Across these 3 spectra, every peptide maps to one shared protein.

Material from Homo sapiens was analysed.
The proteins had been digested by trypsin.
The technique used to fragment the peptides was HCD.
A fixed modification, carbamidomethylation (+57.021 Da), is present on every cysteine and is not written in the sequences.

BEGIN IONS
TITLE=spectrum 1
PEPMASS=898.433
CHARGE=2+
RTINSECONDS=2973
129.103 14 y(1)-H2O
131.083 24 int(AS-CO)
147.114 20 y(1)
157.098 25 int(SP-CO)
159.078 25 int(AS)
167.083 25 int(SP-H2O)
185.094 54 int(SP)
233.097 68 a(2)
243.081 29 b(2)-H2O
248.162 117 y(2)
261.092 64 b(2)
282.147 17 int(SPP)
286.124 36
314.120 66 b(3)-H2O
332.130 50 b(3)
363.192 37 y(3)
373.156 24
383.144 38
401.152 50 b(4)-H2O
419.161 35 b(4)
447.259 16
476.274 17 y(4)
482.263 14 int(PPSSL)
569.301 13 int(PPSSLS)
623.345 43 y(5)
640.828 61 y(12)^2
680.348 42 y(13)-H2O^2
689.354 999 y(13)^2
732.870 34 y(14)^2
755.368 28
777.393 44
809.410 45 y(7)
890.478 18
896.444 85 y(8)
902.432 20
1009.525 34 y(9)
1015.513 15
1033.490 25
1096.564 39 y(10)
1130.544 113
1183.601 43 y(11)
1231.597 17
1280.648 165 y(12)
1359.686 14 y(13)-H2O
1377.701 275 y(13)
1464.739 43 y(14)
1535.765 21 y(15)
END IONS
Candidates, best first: {"EMASPPSSLSGEFLDTK": "99%"}

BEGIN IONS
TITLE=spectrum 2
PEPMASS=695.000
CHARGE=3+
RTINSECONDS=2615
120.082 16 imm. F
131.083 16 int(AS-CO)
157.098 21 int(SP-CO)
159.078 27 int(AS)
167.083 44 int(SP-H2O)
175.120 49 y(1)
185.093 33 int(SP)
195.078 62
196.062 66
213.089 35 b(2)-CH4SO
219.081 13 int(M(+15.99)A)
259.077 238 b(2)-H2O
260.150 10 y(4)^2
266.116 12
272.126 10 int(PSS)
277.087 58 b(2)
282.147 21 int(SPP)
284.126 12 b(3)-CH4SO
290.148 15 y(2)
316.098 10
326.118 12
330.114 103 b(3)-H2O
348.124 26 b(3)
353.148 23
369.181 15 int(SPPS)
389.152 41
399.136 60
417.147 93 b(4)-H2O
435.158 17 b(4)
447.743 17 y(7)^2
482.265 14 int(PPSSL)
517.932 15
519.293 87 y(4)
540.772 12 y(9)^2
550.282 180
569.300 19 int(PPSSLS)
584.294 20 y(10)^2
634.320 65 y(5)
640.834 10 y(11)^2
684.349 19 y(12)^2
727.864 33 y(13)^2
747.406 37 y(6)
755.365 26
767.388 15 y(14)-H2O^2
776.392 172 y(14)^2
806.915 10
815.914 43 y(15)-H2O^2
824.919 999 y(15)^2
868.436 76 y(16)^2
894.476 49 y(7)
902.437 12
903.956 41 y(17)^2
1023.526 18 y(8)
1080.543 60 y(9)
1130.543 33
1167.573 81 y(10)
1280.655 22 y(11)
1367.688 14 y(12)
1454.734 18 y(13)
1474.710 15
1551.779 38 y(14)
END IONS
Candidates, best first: {"EM(+15.99)ASPPSSLSGEFLDTKDR": "99%"}

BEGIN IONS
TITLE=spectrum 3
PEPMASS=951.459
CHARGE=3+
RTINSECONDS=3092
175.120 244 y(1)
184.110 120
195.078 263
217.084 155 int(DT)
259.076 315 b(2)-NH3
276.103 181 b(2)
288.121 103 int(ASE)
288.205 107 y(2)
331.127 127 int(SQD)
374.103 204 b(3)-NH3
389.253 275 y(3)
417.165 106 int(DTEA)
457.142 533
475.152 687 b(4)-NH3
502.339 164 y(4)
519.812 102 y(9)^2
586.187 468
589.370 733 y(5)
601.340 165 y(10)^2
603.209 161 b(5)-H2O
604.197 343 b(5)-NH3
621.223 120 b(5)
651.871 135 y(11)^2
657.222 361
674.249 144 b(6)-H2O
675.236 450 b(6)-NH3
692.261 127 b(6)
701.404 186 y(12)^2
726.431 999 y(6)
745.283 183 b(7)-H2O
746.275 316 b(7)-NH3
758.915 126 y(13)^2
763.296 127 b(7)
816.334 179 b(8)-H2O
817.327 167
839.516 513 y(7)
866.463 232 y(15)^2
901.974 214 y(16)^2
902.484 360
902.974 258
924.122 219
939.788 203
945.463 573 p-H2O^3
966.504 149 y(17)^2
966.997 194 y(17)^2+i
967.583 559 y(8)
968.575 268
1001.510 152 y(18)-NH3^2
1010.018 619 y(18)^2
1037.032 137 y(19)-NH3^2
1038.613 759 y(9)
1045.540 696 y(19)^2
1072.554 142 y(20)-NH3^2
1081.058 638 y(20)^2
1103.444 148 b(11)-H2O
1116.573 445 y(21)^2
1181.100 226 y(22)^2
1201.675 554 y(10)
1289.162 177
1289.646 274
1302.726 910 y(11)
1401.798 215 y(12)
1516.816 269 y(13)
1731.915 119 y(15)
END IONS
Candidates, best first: {"QM(+15.99)DTEAAASEASQDVTYAQLHSLTLR": "99%"}

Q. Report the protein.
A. Leukocyte immunoglobulin-like receptor subfamily B member 3 (LILRB3, O75022).

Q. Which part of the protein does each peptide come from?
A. EMASPPSSLSGEFLDTK (554-570), EMASPPSSLSGEFLDTKDR (554-572), QMDTEAAASEASQDVTYAQLHSLTLR (579-604).

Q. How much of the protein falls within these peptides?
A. 7% of the protein: 45 of 631 residues.